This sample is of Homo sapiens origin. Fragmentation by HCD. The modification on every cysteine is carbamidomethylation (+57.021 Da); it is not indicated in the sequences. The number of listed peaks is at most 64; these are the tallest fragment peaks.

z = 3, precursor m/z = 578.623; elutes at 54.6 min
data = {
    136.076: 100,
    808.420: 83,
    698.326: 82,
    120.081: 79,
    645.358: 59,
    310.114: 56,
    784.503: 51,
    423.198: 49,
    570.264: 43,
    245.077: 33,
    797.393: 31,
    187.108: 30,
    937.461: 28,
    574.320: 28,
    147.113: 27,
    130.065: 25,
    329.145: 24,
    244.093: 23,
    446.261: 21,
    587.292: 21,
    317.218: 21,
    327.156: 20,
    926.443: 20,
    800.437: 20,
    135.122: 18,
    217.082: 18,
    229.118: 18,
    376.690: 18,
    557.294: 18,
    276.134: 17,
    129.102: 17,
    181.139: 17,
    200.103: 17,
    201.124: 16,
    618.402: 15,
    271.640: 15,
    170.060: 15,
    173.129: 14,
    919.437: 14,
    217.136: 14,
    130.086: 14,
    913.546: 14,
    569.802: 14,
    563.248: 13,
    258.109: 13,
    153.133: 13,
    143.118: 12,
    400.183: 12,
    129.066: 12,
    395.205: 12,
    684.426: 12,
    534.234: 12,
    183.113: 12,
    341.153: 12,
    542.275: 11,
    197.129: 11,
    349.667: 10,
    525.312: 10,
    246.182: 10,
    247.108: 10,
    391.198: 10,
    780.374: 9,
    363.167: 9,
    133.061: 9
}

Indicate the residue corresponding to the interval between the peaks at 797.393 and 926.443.
Peak-to-peak difference 129.050; matches glutamate (E), residue mass 129.043.

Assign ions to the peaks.
m/z 147.113: y1
m/z 246.182: y2
m/z 317.218: y3
m/z 446.261: y4
m/z 574.320: y5
m/z 645.358: y6
m/z 808.420: y7
m/z 937.461: y8
m/z 310.114: b3
m/z 423.198: b4
m/z 570.264: b5
m/z 698.326: b6
m/z 349.667: b6(2+)
m/z 797.393: b7
m/z 926.443: b8
m/z 129.102: y1-H2O
m/z 130.086: y1-NH3
m/z 557.294: y5-NH3
m/z 341.153: b6-NH3(2+)
m/z 780.374: b7-NH3
m/z 395.205: a4
m/z 542.275: a5
m/z 200.103: int. AQ
m/z 201.124: int. VE-CO
m/z 229.118: int. VE
m/z 258.109: int. QE
m/z 276.134: int. FQ
m/z 329.145: int. AQE
m/z 363.167: int. YAQ
m/z 400.183: int. AQEA
m/z 120.081: immonium F
m/z 136.076: immonium Y

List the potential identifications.
1) DGHLFQVEYAQEAVK (confidence 0.99)